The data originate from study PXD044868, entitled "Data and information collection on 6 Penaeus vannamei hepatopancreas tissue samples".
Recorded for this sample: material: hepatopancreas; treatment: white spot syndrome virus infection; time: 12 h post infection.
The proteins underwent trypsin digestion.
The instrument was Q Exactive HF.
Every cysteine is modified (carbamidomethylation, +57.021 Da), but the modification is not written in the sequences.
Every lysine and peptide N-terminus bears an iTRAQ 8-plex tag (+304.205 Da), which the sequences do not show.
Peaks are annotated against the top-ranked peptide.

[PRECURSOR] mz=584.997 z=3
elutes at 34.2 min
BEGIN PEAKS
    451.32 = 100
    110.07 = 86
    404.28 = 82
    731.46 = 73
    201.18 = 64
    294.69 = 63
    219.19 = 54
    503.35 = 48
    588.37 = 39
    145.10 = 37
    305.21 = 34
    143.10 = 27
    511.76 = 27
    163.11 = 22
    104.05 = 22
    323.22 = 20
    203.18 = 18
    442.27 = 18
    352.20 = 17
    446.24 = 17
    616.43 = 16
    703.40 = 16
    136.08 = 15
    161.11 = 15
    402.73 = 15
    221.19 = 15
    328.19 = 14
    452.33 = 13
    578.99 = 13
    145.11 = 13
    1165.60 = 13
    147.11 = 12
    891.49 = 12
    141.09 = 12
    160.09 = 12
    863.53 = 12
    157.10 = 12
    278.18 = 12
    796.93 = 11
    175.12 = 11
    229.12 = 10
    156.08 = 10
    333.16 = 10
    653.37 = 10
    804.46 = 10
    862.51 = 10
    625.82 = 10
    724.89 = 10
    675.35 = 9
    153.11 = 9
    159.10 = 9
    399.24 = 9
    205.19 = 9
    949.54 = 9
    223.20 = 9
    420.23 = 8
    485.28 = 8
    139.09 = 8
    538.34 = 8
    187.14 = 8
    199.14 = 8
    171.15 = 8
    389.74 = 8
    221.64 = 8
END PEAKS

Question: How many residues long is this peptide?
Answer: It has 10 residues.

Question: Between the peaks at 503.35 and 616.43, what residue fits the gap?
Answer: Peak-to-peak difference 113.08; matches leucine or isoleucine (L/I), residue mass 113.08.

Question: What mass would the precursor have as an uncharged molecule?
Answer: First m/z − 1.00728, then × 3: 1751.969 Da.

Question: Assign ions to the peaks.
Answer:
- y1 +K, 451.32
- y2 +H, 588.37
- y2^2+, 294.69
- y3 +D, 703.40
- y3^2+, 352.20
- y4 +T, 804.46
- y4^2+, 402.73
- y5 +S, 891.49
- y5^2+, 446.24
- y6^2+ +M, 511.76
- y8^2+ +LD, 625.82
- y9^2+ +V, 675.35
- b1 +V, 404.28
- b2 +V, 503.35
- b3 +L, 616.43
- b4 +D, 731.46
- b5 +M, 862.51
- b6 +S, 949.54
- b8 +TD, 1165.60
- prec-H2O^3+, 578.99
- internal LD, 229.12
- internal VLD, 328.19
- imm. M, 104.05
- imm. H, 110.07
- tag ion, 305.21

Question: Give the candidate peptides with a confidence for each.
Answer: VVLDMSTDHK
Reliability: 99%

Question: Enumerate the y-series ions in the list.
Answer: y1, y2, y3, y4, y5, y6, y8 and y9.

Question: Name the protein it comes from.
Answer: NADP-dependent oxidoreductase domain-containing protein (C7M84_004181, A0A423TL24), residues 135 to 144.